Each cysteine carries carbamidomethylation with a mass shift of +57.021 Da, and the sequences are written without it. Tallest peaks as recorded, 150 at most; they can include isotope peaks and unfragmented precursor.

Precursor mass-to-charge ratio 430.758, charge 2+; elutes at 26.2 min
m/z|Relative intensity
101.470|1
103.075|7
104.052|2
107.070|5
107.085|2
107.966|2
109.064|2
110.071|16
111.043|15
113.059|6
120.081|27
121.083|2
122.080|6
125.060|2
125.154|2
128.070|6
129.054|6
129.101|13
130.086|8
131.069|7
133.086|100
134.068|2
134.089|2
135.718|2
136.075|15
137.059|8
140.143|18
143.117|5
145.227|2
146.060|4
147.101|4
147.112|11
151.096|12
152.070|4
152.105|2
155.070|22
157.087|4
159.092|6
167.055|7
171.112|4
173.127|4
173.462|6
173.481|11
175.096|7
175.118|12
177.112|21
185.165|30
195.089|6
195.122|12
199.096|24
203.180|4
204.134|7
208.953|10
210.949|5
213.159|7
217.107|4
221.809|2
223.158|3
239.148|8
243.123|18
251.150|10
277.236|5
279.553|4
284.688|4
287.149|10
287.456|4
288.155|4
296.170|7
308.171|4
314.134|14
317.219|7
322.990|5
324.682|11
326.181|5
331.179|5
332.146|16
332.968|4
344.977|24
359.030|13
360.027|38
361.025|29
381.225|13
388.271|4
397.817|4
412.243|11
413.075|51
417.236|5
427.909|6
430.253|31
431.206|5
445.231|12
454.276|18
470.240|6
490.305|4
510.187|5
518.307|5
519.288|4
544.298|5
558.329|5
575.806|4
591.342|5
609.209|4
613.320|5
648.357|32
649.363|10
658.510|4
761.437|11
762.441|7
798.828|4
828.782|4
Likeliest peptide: VLGHHLGK
Chance of being right: 99%
Mods: none
Molecular formula: C39H65N13O9
Theoretical neutral mass: 859.5028 Da
Bond coverage: 7 of 7
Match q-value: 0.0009
Stretches of unproven order: none
Fragment matches:
m/z 110.07: imm H
m/z 129.10: y1-18
m/z 130.09: y1-17
m/z 147.11: y1
m/z 185.17: a2
m/z 204.13: y2
m/z 213.16: b2
m/z 296.17: y5(2+)
m/z 317.22: y3
m/z 324.68: y6(2+)
m/z 381.23: y7(2+)
m/z 454.28: y4
m/z 544.30: b5
m/z 591.34: y5
m/z 648.36: y6
m/z 649.36: y6 13C
m/z 761.44: y7
m/z 762.44: y7 13C

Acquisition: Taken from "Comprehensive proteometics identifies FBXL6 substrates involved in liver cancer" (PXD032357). The sample was prepared from Mus musculus. Sample conditions: material: liver tissue; health: normal tissue. Peptides were produced with trypsin as the protease. Fragmentation by HCD; spectra measured on Orbitrap Fusion.